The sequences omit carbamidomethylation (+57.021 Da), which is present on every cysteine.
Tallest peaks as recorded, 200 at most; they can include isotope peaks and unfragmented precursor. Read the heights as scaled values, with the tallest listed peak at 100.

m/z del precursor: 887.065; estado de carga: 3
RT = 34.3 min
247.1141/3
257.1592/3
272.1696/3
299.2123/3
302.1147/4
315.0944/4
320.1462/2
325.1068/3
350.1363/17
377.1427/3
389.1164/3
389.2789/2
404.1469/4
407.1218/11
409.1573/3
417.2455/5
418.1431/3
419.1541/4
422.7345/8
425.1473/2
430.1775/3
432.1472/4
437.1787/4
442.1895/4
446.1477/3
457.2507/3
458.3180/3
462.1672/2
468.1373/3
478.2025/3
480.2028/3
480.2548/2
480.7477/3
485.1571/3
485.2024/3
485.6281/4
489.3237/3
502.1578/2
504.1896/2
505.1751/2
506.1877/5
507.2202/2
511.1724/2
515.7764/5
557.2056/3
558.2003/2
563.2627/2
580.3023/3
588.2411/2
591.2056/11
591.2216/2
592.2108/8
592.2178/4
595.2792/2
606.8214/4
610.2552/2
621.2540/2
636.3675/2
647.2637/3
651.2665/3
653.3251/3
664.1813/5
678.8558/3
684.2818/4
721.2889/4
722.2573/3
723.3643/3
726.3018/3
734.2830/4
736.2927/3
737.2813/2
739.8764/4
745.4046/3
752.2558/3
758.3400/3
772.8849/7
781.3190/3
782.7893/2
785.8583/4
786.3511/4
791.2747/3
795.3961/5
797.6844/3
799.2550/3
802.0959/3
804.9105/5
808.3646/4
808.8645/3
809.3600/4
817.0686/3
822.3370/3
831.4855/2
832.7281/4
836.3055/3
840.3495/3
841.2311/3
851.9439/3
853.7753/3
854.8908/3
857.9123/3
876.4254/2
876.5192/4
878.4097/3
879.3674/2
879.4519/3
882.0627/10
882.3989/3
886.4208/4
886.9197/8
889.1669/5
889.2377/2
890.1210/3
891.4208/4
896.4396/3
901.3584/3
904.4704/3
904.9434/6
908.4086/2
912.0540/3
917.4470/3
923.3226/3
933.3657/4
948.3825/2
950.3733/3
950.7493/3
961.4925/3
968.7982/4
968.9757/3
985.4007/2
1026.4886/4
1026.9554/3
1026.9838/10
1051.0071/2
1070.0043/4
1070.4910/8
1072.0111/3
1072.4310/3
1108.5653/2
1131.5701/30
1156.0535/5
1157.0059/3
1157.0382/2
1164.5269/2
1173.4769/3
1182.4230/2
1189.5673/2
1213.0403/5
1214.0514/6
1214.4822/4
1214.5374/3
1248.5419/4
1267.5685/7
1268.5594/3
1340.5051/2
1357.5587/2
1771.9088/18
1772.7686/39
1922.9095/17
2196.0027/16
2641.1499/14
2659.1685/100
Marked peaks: y3 +IER (417.2455), y7 2+ (422.7345), y8 2+ +N[+0.9840] (480.2548), y9 2+ +A (515.7764), y10 +T (1131.5701), y13 2+ +FTV (739.8764), y17 (1922.9095), y18 2+ +E (1026.4886), y19 2+ +S (1070.0043), y20 +G (2196.0027), y22 2+ +DN (1213.0403), y23 2+ +A (1248.5419), b3 +YAD (350.1363), b7 (737.2813), b9 +DA (923.3226), y11-H2O 2+ (606.8214), y14-H2O 2+ (795.3961), b6-NH3 (591.2056), parent (2659.1685), b6-NH3 isotope (592.2108)
Candidate: YADNGSEDAEEFTVTAN[+0.9840]GRVDIER [fairly confident]
Modified residues: deamidation on N17
Chemical formula: C110H167N31O46
Theoretical neutral mass: 2658.1681 Da
Intensity explained: 32%
Bonds covered: 14 of 23
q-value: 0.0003
Observed mass: 2658.173 Da
Order taken from the database: D8-A9, F12-V14, G18-D21, I22-R24

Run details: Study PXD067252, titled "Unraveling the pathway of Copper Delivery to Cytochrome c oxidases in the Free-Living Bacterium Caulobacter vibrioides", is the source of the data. Taxon: Caulobacter vibrioides NA1000. Sample details: strain: NA1000; material: whole cells. Proteins were proteolysed with trypsin. These spectra were measured on timsTOF Pro.